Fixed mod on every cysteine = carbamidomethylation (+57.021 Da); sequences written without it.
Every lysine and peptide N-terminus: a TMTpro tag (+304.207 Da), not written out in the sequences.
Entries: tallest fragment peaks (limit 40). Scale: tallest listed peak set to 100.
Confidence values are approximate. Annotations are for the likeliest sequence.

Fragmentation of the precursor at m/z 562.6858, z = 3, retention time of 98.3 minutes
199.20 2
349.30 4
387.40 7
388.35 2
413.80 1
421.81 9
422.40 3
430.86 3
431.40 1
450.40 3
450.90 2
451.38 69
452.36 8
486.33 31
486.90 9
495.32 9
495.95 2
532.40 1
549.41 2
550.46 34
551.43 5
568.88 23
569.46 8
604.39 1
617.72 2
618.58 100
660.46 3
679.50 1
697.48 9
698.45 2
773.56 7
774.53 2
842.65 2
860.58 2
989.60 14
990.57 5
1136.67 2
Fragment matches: 451.38 = y1+ +K, 550.46 = y2+ +V, 697.48 = y3+ +F, 349.30 = y3++, 660.46 = b3+ +LIE, 773.56 = b4+ +L, 387.40 = b4++, 860.58 = b5+ +S, 430.86 = b5++, 989.60 = b6+ +E, 495.32 = b6++, 1136.67 = b7+ +F, 568.88 = b7++, 618.58 = b8++ +V, 842.65 = b5-H2O+, 421.81 = b5-H2O++, 486.33 = b6-H2O++, 452.36 = y1+ iso1, 551.43 = y2+ iso1, 698.45 = y3+ iso1, 774.53 = b4+ iso1, 990.57 = b6+ iso1
Call: LIELSEFVK [90%]
Monoisotopic mass: 1685.0261 Da | Matched intensity: 90% | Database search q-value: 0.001 | Termini: one end was not made by the enzyme

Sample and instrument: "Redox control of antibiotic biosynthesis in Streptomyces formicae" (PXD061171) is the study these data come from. Organism of origin: Streptomyces formicae. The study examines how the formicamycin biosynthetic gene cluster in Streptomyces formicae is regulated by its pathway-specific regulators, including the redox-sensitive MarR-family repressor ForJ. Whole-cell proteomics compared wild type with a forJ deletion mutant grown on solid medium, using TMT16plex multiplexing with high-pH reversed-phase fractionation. Sample conditions: material: whole-cell biomass; medium: SFM agar; time: 5 days growth. Enzyme: trypsin. Instrument: Orbitrap Eclipse; fragmentation: CID. Fragment tolerance: 0.5 m/z.